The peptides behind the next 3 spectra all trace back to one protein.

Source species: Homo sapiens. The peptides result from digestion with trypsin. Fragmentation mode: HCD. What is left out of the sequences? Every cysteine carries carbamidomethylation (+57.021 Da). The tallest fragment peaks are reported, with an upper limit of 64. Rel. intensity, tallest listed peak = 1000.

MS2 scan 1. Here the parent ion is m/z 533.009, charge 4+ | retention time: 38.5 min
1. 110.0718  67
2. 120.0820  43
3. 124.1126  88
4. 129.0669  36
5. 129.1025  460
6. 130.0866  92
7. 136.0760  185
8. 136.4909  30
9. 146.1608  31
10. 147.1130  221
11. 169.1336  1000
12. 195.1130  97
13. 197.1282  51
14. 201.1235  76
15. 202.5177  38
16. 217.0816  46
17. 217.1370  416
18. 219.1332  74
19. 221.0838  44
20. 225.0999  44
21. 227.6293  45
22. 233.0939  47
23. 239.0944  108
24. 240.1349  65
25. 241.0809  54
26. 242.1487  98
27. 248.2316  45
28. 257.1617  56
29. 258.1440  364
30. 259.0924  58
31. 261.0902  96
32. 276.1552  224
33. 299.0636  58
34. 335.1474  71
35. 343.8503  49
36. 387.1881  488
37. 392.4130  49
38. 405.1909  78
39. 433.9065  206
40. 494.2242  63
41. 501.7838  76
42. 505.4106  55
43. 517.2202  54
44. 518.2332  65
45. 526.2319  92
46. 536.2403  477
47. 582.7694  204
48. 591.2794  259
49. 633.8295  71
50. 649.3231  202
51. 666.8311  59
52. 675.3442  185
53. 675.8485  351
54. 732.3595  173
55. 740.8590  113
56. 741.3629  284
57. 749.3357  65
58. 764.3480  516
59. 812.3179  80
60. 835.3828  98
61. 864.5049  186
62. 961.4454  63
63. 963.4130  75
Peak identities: 129.1025 is y1-H2O, 130.0866 is y1-NH3, 136.0760 is immonium Y, 147.1130 is y1, 258.1440 is y2-H2O, 276.1552 is y2, 387.1881 is y3-H2O, 405.1909 is y3, 518.2332 is y4-H2O, 536.2403 is y4, 582.7694 is b9-NH3++, 591.2794 is b9++, 649.3231 is y5, 740.8590 is b12++, 764.3480 is y6, 812.3179 is b6, 835.3828 is y7
Best match: M[+15.9949]KEEYDKIQIADLMEEK - confident, 99%

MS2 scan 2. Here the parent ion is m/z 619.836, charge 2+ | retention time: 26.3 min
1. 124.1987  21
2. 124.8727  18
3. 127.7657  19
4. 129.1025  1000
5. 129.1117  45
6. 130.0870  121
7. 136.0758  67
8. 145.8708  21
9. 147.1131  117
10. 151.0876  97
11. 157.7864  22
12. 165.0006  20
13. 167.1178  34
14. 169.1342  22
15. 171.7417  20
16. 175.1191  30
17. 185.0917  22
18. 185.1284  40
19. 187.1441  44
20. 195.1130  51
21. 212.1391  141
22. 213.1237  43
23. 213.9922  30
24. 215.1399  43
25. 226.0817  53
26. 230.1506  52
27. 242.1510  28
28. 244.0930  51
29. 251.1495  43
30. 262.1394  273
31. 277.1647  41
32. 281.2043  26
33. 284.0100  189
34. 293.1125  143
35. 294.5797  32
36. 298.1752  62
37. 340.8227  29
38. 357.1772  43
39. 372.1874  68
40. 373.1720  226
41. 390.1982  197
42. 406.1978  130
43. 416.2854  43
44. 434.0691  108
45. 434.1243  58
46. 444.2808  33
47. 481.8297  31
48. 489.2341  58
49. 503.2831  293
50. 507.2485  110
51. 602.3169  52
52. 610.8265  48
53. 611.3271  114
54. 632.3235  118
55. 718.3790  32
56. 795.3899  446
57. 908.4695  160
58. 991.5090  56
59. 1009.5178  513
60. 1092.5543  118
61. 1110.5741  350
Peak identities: 129.1025 is y1-H2O, 130.0870 is y1-NH3, 136.0758 is immonium Y, 147.1131 is y1, 187.1441 is TI-CO internal, 212.1391 is b2-H2O, 213.1237 is b2-NH3, 215.1399 is TI internal, 230.1506 is b2, 242.1510 is IQ internal, 244.0930 is QD internal, 262.1394 is y2, 293.1125 is YE internal, 357.1772 is IQD internal, 372.1874 is y3-H2O, 373.1720 is y3-NH3, 390.1982 is y3, 406.1978 is IYE internal, 416.2854 is a4, 444.2808 is b4, 503.2831 is y4, 507.2485 is TIYE internal, 610.8265 is prec-H2O++, 611.3271 is prec-NH3++, 632.3235 is y5, 718.3790 is b6-H2O, 795.3899 is y6, 908.4695 is y7, 991.5090 is y8-H2O, 1009.5178 is y8, 1092.5543 is b9, 1110.5741 is y9
Best match: KTTIYEIQDK - confident, 99%

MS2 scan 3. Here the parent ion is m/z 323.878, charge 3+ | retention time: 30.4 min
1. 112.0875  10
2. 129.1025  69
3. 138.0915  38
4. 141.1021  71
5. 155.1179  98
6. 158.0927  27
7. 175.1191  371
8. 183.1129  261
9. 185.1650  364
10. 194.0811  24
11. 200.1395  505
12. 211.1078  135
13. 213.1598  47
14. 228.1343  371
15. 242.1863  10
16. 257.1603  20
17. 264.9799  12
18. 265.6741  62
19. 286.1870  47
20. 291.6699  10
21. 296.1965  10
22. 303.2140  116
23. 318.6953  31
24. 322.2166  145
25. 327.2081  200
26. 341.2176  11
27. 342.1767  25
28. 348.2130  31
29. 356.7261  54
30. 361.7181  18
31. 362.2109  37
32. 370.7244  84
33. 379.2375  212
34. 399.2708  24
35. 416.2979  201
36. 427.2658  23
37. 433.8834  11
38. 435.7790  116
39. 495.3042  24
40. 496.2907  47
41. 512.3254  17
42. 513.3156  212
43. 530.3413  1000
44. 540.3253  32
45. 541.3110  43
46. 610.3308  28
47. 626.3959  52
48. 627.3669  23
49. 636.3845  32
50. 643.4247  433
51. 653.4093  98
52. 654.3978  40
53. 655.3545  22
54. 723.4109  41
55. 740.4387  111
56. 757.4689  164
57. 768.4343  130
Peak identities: 112.0875 is immonium R-NH3, 158.0927 is y1-NH3, 175.1191 is y1, 185.1650 is a2, 200.1395 is y3-NH3++, 213.1598 is b2, 228.1343 is LN internal, 242.1863 is LK internal, 257.1603 is y4-NH3++, 265.6741 is y4++, 286.1870 is y2-NH3, 303.2140 is y2, 322.2166 is y5++, 341.2176 is LNI internal, 342.1767 is NIN internal, 370.7244 is y6-NH3++, 379.2375 is y6++, 399.2708 is y3-NH3, 416.2979 is y3, 427.2658 is y7-NH3++, 435.7790 is y7++, 513.3156 is y4-NH3, 530.3413 is y4, 626.3959 is y5-NH3, 643.4247 is y5, 740.4387 is y6-NH3, 757.4689 is y6
Best match: VLNINLKR - confident, 99%

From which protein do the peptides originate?
Pyrin and HIN domain-containing protein 1 (PYHIN1, Q6K0P9).

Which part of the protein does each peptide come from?
MKEEYDKIQIADLMEEK (39-55), VLNINLKR (254-261), KTTIYEIQDK (340-349).

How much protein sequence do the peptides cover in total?
In residues: 35 of 492, or 7%.